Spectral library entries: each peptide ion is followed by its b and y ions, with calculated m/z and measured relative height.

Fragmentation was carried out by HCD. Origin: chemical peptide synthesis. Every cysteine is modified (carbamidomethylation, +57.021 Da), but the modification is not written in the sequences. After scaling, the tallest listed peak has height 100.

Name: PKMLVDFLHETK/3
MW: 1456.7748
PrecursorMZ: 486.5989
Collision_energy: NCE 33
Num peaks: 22
147.1128 100 y1
226.1550 61 b2
248.1605 33 y2
257.6346 24 y4 2+
314.1767 15 y5 2+
357.1955 24 b3
377.2031 23 y3
387.7109 13 y6 2+
470.2795 13 b4
494.7585 13 y8 2+
514.2620 73 y4
551.3006 22 y9 2+
616.8208 35 y10 2+
627.3461 34 y5
680.8683 14 y11 2+
684.3749 18 b6
774.4145 28 y6
831.4433 19 b7
889.4414 51 y7
988.5098 47 y8
1101.5939 19 y9
1232.6344 10 y10

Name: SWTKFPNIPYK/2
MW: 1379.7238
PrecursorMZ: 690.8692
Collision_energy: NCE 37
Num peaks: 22
147.1128 21 y1
274.1186 43 b2
310.1761 27 y2
366.2080 1 y6 2+
374.1949 1 b6 2+
375.1663 7 b3
407.2289 100 y3
431.2163 1 b7 2+
487.7584 1 b8 2+
503.2613 3 b4
503.7896 1 y8 2+
520.3130 8 y4
634.3559 3 y5
647.3531 1 y10 2+
650.3297 15 b5
731.4086 41 y6
747.3824 1 b6
861.4254 6 b7
878.4771 20 y7
974.5094 3 b8
1006.5720 6 y8
1107.6198 7 y9

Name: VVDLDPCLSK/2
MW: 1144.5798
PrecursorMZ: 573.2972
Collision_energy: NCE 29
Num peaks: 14
147.1128 1 y1
199.1441 31 b2
234.1448 3 y2
314.1711 18 b3
347.2289 4 y3
427.2551 1 b4
507.2596 2 y4
523.7630 2 y9 2+
542.2820 2 b5
604.3123 77 y5
719.3392 17 y6
832.4233 16 y7
947.4503 100 y8
1046.5187 12 y9

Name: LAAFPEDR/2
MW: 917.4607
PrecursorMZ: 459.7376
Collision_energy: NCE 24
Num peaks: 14
175.1190 5 y1
185.1284 61 b2
256.1656 42 b3
258.6243 17 y4 2+
290.1459 8 y2
332.1585 7 y5 2+
367.6770 1 y6 2+
403.1956 1 y7 2+
403.2340 5 b4
419.1885 2 y3
516.2413 100 y4
663.3097 34 y5
734.3468 90 y6
805.3839 26 y7

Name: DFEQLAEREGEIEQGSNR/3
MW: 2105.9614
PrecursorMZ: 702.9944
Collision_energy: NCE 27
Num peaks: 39
175.1190 4 y1
263.1026 32 b2
281.1406 2 y5 2+
289.1619 2 y2
345.6619 2 y6 2+
376.1939 4 y3
392.1452 17 b3
402.2039 4 y7 2+
433.2154 26 y4
495.2360 2 y9 2+
495.2380 2 b8 2+
520.2038 14 b4
559.7573 1 y10 2+
559.7593 1 b9 2+
561.2739 33 y5
588.2700 4 b10 2+
633.2878 11 b5
637.8078 16 y11 2+
652.7913 7 b11 2+
690.3165 39 y6
702.3291 27 y12 2+
704.3250 3 b6
709.3333 1 b12 2+
737.8477 100 y13 2+
773.8546 2 b13 2+
794.3897 65 y14 2+
803.4006 14 y7
833.3676 2 b7
858.4190 52 y15 2+
922.9403 47 y16 2+
932.4432 3 y8
989.4647 8 y9
989.4687 8 b8
1118.5072 5 y10
1118.5112 5 b9
1175.5327 2 b10
1304.5753 16 b11
1417.6594 3 b12
1546.7020 1 b13

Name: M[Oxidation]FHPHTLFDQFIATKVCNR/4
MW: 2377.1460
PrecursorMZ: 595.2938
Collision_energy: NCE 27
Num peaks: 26
175.1190 14 y1
333.6445 11 b5 2+
384.1683 28 b6 2+
389.2054 18 y6 2+
424.7240 28 y7 2+
432.1700 15 b3
440.7104 19 b7 2+
449.1925 18 y3
481.2660 28 y8 2+
548.2609 42 y4
554.8002 30 y9 2+
568.2731 31 b14 3+
571.7581 12 b9 2+
635.7873 41 b10 2+
643.9942 16 b16 3+
649.6683 29 y16 3+
666.2817 10 b5
676.3430 57 y11 2+
676.3559 57 y5
709.3215 30 b11 2+
744.3774 17 y18 3+
749.8772 100 y12 2+
777.4036 32 y6
801.3821 11 b13 2+
848.4407 48 y7
880.4134 10 b7

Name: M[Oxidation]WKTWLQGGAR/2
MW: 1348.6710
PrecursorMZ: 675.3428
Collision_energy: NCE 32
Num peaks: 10
175.1190 49 y1
334.1220 14 b2
360.1990 23 y4
488.2576 14 y5
508.7854 9 y9 2+
563.2646 10 b4
601.3416 31 y6
787.4210 47 y7
888.4686 100 y8
1016.5636 45 y9